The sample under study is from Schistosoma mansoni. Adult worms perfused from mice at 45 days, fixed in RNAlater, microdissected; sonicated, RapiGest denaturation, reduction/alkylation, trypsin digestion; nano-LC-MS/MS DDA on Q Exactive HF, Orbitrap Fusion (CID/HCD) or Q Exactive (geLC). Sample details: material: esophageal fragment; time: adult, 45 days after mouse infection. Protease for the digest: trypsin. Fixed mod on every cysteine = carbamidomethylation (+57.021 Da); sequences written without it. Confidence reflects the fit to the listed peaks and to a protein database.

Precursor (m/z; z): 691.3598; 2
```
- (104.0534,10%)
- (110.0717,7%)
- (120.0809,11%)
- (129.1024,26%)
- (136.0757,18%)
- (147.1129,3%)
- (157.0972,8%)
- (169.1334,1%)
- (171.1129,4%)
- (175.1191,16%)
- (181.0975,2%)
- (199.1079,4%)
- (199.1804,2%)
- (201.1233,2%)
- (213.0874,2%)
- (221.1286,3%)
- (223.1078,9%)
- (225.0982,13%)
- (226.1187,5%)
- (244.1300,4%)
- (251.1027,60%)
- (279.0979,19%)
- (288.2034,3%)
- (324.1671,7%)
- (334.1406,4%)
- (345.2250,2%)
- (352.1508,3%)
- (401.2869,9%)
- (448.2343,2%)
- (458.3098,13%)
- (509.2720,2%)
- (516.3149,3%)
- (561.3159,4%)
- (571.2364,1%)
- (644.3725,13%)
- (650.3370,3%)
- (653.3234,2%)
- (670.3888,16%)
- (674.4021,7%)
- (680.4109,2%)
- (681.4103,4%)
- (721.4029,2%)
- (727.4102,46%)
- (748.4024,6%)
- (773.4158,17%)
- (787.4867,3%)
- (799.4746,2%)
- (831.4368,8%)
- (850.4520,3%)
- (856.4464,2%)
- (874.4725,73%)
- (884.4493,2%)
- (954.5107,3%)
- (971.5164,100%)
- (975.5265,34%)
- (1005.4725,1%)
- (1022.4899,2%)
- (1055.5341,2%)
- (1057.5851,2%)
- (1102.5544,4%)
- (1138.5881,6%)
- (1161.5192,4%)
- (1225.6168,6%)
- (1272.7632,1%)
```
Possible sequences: {"GVSYTFGPDIVAR": "99%"}
PTMs: none
Elemental formula: C63H96N16O19
Monoisotopic mass: 1380.7038 Da
Precursor mass error: +0.9 ppm
Share of listed intensity explained: 56%
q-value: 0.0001
Source protein: Serine/threonine-protein phosphatase (Q3ZFF5)
Protein positions: 222-234
Protein's organism: Schistosoma mansoni
Fragment annotation: y1 175.1191 | y3 345.2250 | y4 458.3098 | y6 670.3888 | y7 727.4102 | y8 874.4725 | y9 975.5265 | y10 1138.5881 | y11 1225.6168 | b2 157.0972 | b3 244.1300 | b3-H2O 226.1187 | a2 129.1024 | VA internal 171.1129 | PD internal 213.0874 | SY-CO internal 223.1078 | SY internal 251.1027 | SYT-H2O internal 334.1406 | SYT internal 352.1508 | imm F 120.0809 | imm Y 136.0757
Probably co-isolated: DYMPTEQDILR (2+), giving b2 279.0979 | y2 288.2034 | y3 401.2869 | y4 516.3149 | y5 644.3725 | y6 773.4158 | y8 971.5164 | y9 1102.5544